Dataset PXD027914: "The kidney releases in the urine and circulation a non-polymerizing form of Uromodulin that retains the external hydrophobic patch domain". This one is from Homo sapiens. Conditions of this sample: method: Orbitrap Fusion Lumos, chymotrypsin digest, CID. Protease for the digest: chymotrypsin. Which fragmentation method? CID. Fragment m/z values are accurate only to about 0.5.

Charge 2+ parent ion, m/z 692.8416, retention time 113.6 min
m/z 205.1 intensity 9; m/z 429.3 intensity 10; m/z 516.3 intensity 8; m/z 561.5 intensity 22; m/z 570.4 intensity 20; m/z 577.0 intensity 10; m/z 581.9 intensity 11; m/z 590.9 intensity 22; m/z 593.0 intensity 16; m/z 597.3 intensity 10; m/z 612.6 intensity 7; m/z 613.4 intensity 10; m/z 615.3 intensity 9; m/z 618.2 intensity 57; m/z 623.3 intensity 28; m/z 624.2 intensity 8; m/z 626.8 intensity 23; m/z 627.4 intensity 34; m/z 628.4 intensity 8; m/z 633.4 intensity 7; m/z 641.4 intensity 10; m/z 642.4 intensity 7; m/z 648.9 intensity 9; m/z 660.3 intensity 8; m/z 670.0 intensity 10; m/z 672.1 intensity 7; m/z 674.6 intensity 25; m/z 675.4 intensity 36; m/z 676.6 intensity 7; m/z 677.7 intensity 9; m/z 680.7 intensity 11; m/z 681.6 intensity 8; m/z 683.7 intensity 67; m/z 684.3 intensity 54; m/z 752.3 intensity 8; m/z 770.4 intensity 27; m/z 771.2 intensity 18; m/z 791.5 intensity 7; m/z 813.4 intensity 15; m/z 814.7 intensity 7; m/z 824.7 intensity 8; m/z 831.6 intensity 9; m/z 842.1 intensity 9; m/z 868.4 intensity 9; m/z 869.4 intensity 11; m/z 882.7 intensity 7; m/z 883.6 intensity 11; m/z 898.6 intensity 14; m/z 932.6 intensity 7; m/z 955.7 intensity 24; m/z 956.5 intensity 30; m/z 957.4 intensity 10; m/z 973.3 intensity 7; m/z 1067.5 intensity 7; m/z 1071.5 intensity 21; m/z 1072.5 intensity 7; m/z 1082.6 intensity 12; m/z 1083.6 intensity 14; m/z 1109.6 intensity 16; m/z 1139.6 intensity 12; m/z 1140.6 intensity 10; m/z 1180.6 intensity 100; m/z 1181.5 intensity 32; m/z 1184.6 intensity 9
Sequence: LSIDSVEDHLAW (0.99)
Modified residues: none; Elemental formula: C62H93N15O21; Precursor mass error: +1.2 ppm; Explained intensity: 47%; Species: Homo sapiens; Measured neutral mass: 1383.669 Da; Stretches of unproven order: L1-S2, D8-L10
Ion assignments: y1 at 205.1, y5 at 641.4, y6 at 770.4, y7 at 869.4, y8 at 956.5, y9 at 1071.5, y10 at 1184.6, y10++ at 593.0, b4 at 429.3, b5 at 516.3, b6 at 615.3, b10 at 1109.6, b11 at 1180.6, b11++ at 590.9, y5-H2O at 623.3, y6-H2O at 752.3, y11-H2O++ at 627.4, b6-H2O at 597.3, precursor-H2O++ at 683.7, y5-H2O 13C at 624.2, y8 13C at 957.4, y9 13C at 1072.5, b11 13C at 1181.5